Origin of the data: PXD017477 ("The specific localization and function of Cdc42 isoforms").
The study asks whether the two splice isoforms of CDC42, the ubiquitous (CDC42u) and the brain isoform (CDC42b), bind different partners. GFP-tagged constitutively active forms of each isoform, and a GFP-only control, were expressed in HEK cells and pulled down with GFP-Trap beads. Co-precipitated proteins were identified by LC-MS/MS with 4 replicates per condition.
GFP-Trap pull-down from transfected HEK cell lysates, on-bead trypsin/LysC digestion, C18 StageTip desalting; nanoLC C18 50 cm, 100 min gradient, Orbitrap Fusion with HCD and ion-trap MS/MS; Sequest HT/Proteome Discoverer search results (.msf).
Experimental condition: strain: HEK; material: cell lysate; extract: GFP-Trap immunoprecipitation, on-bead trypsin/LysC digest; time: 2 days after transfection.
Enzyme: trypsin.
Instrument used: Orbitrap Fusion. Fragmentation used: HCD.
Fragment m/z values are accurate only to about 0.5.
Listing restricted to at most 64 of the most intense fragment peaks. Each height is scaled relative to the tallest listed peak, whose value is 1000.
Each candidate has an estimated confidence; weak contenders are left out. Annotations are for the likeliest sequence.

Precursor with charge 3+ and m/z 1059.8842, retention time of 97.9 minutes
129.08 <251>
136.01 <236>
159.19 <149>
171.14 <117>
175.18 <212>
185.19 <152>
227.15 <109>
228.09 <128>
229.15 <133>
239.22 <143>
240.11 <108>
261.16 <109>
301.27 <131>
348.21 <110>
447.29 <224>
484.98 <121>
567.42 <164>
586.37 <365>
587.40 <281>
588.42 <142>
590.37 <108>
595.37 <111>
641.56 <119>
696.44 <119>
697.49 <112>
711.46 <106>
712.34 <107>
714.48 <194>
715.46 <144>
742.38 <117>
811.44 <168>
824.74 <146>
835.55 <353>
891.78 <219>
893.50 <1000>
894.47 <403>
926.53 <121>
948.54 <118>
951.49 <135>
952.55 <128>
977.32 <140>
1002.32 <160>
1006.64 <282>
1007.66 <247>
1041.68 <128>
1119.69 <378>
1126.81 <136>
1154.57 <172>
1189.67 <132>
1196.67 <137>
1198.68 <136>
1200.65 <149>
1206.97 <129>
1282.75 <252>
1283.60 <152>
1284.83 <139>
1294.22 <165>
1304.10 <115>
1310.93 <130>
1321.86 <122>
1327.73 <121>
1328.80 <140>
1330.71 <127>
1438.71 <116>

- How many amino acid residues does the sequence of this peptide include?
  Residues: 28.

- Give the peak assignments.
  immonium Y 136.01 | y3^2 159.19 | y1 175.18 | y2-NH3 229.15 | y6^2 348.21 | y8^2 447.29 | b6-NH3 or b11^2 595.37 | b7 711.46 | b15^2 835.55 | y8 893.50 | y8 M+1 894.47 | b17^2 948.54 | y9 1006.64 | y10 1119.69 | b11 1189.67 | y11 1282.75 | b23^2 1310.93

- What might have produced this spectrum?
  GRGPLMVNSNYYAMDLLYILPTHIQAAR - high